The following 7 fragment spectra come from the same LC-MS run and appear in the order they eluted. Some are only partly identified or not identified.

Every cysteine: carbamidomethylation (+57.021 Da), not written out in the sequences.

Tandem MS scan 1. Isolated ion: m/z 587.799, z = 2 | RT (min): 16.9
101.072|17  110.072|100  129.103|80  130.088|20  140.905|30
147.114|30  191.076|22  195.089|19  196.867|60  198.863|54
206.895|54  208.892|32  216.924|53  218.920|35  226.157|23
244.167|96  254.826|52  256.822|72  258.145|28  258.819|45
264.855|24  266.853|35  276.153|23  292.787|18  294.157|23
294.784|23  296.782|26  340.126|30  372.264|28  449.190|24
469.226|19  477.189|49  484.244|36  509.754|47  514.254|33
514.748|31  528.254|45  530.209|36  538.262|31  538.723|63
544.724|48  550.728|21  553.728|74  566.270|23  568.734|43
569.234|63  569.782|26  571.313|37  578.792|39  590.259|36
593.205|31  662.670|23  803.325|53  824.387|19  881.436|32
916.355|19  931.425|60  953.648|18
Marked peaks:
147.114: y1 +K
244.167: y2 +P
372.264: y3 +K
881.436: y8
509.754: y9^2 +H
538.262: y10^2 +G
294.157: b3 +VGH
803.325: b8
931.425: b9 +K
514.748: b10^2 +P
130.088: y1-NH3
226.157: y2-H2O
129.103: a2
578.792: parent-H2O^2
110.072: imm(H)
Matches:
* VGHGESVDKPK with a sodium ion in place of a proton (+21.982 Da) (unlocalised) (0.90)

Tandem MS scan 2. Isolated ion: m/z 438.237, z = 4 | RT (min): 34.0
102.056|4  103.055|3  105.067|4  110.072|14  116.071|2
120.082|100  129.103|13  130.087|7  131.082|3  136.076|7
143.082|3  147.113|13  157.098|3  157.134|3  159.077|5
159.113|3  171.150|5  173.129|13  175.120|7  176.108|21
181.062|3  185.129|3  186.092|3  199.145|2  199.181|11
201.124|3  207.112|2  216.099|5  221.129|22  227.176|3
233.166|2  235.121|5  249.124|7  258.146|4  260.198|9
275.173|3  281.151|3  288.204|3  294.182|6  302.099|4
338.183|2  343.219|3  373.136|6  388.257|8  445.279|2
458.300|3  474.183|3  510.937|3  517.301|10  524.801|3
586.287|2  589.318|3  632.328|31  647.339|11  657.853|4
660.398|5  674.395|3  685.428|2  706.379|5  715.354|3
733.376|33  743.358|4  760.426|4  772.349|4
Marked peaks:
175.120: y1 +R
288.204: y2 +L
524.801: y9^2
589.318: y10^2 +E
657.853: y11^2 +H
706.379: y12^2 +P
201.124: b2 +SI
338.183: b3 +H
173.129: a2
102.056: imm(E)
110.072: imm(H)
136.076: imm(Y)
Matches:
* SIHPHEYRPSTGVLR isolated at M+1 (0.90)

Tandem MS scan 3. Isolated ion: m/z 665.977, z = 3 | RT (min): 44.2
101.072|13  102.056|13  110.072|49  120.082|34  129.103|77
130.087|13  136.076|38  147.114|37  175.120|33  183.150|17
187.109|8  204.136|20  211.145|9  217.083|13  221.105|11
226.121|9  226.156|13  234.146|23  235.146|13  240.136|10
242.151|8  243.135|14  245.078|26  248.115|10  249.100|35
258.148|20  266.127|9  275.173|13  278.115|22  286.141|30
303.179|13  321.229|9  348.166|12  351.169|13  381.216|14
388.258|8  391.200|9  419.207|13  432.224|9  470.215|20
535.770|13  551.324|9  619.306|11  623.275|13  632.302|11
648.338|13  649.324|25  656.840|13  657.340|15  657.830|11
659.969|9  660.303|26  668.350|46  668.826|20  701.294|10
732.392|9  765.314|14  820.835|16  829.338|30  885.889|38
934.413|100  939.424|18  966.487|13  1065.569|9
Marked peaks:
175.120: y1 +R
303.179: y3 +GA
432.224: y4 +E
632.302: y6 +AE
765.314: y13^2
829.338: y14^2 +Q
885.889: y15^2 +L
934.413: y16^2 +P
623.275: y16^3
226.156: b2 +KP
820.835: y14-NH3^2
321.229: b3-H2O
659.969: parent-H2O^3
660.303: parent-NH3^3
101.072: imm(Q)
102.056: imm(E)
Matches:
* KPLQEMTQEEQAEEGAR plus a sodium ion in place of a proton (+21.982 Da), site not determined (0.90)

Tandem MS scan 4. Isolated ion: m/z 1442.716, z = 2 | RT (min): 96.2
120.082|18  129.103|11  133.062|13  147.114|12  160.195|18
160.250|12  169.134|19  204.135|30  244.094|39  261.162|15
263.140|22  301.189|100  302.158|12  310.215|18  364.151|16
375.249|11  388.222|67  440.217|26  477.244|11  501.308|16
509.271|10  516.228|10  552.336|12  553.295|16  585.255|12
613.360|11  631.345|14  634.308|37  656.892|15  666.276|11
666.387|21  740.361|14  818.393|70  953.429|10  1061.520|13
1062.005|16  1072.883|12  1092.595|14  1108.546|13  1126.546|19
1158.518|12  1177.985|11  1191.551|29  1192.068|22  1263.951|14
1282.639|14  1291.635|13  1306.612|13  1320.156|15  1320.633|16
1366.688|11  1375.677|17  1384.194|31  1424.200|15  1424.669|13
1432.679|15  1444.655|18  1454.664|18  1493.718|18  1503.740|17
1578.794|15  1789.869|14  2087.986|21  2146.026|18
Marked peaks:
147.114: y1 +K
204.135: y2 +G
301.189: y3 +P
388.222: y4 +S
501.308: y5 +I
1092.595: y10
1108.546: y20^2
244.094: b2 +DQ
440.217: b4 +PV
553.295: b5 +L
666.387: b6 +L
1789.869: b16
1126.546: b20^2
129.103: y1-H2O
310.215: int PVL
Matches:
* DQPVLLEPSSAHRDEDYSVIEISPGK isolated at M+3 (0.90)

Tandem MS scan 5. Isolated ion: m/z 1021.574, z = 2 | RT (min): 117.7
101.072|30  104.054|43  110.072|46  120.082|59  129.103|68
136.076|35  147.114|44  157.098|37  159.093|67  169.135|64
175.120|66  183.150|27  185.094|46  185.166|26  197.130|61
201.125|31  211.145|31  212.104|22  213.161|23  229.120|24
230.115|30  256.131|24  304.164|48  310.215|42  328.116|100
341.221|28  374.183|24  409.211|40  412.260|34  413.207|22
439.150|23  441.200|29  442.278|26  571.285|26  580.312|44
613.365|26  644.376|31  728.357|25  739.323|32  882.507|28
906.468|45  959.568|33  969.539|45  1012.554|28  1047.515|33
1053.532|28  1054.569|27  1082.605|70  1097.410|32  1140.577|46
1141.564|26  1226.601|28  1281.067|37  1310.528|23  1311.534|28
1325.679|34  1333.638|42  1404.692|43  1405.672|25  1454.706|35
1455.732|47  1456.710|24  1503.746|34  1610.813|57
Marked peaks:
175.120: y1 +R
613.365: y5
882.507: y8 +PTA
969.539: y9 +S
1082.605: y10 +I
213.161: b2 +VI
341.221: b3 +Q
412.260: b4 +A
1054.569: b10-NH3
185.166: a2
101.072: imm(Q)
104.054: imm(M)
Matches:
* VIQALMTSNISPTAPILDR isolated at M+2 (0.90)

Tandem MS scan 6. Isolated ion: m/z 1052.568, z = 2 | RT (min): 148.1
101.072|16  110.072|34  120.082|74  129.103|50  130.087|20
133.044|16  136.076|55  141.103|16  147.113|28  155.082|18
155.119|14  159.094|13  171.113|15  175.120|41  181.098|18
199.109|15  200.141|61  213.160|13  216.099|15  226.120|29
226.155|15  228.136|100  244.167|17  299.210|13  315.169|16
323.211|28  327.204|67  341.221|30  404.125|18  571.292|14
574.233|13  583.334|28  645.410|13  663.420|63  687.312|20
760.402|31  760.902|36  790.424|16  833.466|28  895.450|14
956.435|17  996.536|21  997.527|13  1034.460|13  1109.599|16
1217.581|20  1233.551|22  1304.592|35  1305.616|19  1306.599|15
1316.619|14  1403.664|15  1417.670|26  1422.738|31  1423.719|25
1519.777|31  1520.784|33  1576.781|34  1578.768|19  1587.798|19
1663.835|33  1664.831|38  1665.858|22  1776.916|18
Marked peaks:
175.120: y1 +R
833.466: y7
996.536: y8 +Y
1109.599: y9 +L
1422.738: y12 +PES
1519.777: y13 +P
760.402: y13^2
1576.781: y14 +G
1663.835: y15 +S
1776.916: y16 +L
228.136: b2 +NL
327.204: b3 +V
200.141: a2
299.210: a3
341.221: int LNL
120.082: imm(F)
136.076: imm(Y)
760.902: y13^2 isotope
1520.784: y13 isotope
1664.831: y15 isotope
Matches:
* NLVLSGPPESLYGFNLNLR isolated at M+1 (0.99)

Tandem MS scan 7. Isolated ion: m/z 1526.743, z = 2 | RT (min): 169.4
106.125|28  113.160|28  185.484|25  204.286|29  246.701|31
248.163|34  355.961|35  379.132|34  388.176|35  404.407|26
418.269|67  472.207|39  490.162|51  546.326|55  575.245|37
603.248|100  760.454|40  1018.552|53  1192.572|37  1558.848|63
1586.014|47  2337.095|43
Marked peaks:
248.163: y2 +TK
418.269: y4 +GI
546.326: y5 +Q
760.454: y7 +TI
1018.552: y9 +EE
1558.848: y14
490.162: b4
603.248: b5 +L
472.207: int DDQL
Matches:
* MDDQLIGNCEFGLGELLQEETIQGITK isolated at M+1 (0.80)
* MDDQLIGN(+0.98)CEFGLGELLQEETIQGITK (0.05)

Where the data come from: Taxon: Candida albicans. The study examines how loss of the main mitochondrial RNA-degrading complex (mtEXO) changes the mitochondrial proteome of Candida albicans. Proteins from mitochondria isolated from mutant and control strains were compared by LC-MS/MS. Recorded for this sample: material: isolated mitochondria; extract: FASP trypsin digest. Peptides were produced with trypsin as the protease. Fragmentation was carried out by HCD, with LTQ Orbitrap Elite as the instrument.